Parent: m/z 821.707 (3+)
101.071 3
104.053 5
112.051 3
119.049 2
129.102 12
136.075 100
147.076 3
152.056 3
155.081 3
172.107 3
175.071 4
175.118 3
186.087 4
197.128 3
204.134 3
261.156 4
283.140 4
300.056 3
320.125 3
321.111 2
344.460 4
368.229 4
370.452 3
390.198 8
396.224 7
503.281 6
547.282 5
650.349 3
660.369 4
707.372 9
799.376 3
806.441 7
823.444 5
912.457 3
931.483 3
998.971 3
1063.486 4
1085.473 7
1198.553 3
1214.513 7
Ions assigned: 204.134 -> y2 +GK | 261.156 -> y3 +G | 390.198 -> y4 +E | 503.281 -> y5 +L | 650.349 -> y6 +F | 707.372 -> y7 +G | 806.441 -> y8 +V | 1214.513 -> y9 +C[Glutathione] | 1063.486 -> y18^2+ | 175.071 -> b2 +SS | 129.102 -> y1-H2O | 320.125 -> b3-H2O | 147.076 -> a2 | 155.081 -> int(PG) | 186.087 -> int(GQ) | 283.140 -> int(PGQ) | 396.224 -> int(PGQI) | 101.071 -> imm(Q) | 104.053 -> imm(M) | 136.075 -> imm(Y)
Proposed peptide: SSYPGQITGNMIC[Glutathione]VGFLEGGK
Posterior probability: 0.90
PTMs: glutathionylation on C13; Formula: C104H163N27O36S3; Calculated monoisotopic mass: 2462.0916 Da; Matched intensity: 74%; Bond coverage: 10 of 20; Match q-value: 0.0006; Observed mass: 2462.099 Da; Stretches of unproven order: P4-I12, G20-K21

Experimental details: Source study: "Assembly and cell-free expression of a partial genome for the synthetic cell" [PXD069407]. Sample details: material: cell-free expression reaction (PURE system); time: 16 h at 37 °C; extract: tryptic digest. enzyme=trypsin. The mass spectrometer used for acquisition was Q Exactive.